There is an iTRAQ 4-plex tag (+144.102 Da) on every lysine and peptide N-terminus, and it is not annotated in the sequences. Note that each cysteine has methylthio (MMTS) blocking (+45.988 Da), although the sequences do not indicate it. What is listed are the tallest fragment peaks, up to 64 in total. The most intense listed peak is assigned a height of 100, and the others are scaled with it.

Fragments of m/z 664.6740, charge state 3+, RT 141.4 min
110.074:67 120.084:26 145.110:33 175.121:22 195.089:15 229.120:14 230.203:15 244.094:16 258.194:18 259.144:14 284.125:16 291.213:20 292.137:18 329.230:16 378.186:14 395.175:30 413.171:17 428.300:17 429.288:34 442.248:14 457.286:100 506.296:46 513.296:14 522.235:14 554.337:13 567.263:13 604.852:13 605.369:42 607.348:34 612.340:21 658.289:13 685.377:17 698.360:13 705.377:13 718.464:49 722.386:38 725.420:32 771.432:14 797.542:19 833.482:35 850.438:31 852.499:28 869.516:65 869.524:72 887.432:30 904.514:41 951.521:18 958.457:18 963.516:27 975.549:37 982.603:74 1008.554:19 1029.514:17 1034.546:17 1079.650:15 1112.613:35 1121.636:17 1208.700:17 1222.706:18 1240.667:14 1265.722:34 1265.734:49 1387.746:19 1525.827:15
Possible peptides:
- LAQPMSDAALQDLFATR (99%)
Modified residues: only the fixed ones | Chemical formula: C84[13C]3H142N23[15N]O27S | Precursor error: -13.4 ppm | Backbone bonds with an ion: 12 of 16 | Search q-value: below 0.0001
Annotation:
* 120.084 = imm(F)
* 145.110 = intact tag
* 175.121 = y1
* 258.194 = b1
* 259.144 = y2-NH3
* 329.230 = b2
* 429.288 = a3
* 457.286 = b3
* 554.337 = b4
* 607.348 = y5
* 685.377 = b5
* 722.386 = y6
* 850.438 = y7
* 887.432 = b7
* 958.457 = b8
* 963.516 = y8
* 1029.514 = b9
* 1034.546 = y9
Further peaks fit a co-eluting peptide: IVALRGDLPEGMENPGHFQHAADLVAFIR (5+), giving y5 605.369, y7 833.482, b7 869.524, y8 904.514, y9 975.549, b8 982.603, y10 1112.613, b10 1208.700, y11 1240.667, b11 1265.722, y12 1387.746

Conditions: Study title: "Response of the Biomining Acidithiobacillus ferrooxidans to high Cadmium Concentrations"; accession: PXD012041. The sample material stems from Acidithiobacillus ferrooxidans ATCC 53993. Cells washed, sonicated; proteins precipitated, reduced (TCEP), alkylated (MMTS), trypsin-digested, iTRAQ 4-plex labelled (114 control, 115 adapted 100 mM CdSO4, 116 75 mM CdSO4 shock), pooled; nanoLC C18 250 min gradient, TripleTOF 5600 IDA. Conditions of this sample: strain: ATCC 53993; material: cells; itraq mix: control (114), adapted to 100 mM CdSO4 (115), 60 min shock in 75 mM CdSO4 (116). Digestion protease: trypsin. Instrument | TripleTOF 5600.